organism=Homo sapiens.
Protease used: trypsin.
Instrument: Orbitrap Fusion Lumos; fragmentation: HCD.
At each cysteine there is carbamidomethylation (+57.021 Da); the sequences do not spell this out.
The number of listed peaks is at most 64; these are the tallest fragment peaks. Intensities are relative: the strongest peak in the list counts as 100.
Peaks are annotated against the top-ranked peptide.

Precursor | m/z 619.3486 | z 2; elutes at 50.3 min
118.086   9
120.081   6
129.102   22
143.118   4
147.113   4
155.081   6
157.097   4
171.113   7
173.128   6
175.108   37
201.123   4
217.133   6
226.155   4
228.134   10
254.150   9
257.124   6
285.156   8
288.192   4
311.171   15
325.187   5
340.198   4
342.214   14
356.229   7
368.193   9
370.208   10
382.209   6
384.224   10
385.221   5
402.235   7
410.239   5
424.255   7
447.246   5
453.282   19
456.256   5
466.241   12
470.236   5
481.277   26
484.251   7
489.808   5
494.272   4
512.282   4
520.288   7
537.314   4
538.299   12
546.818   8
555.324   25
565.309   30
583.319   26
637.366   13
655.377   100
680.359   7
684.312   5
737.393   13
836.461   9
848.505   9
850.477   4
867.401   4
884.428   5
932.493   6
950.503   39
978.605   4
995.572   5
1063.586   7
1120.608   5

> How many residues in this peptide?
Residues: 16.

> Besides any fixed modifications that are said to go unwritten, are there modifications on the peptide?
No.

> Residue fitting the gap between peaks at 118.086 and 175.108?
For a gap of 57.022, the match is glycine (G), with residue mass 57.021.

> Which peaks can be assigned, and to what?
118.086 = y1+, 143.118 = internal GL-CO, 155.081 = internal PG, 157.097 = y2-H2O+, 171.113 = internal GL, 175.108 = y2+, 228.134 = internal GLG, 254.150 = internal GVP, 257.124 = b4+, 285.156 = internal GLGG, 288.192 = y3+, 311.171 = internal GGVP, 342.214 = a5+, 368.193 = internal PGVGG, 370.208 = b5+, 402.235 = y5+, 456.256 = a7+, 466.241 = b7-H2O+, 481.277 = internal PGVGGL, 484.251 = b7+, 555.324 = a8+, 565.309 = b8-H2O+, 583.319 = b8+, 655.377 = y8+, 737.393 = b10+, 836.461 = b11+, 932.493 = b13-H2O+, 950.503 = b13+, 1063.586 = b14+, 1120.608 = b15+

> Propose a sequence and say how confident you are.
1. AGAGLGGVPGVGGLGV - near certain, 99%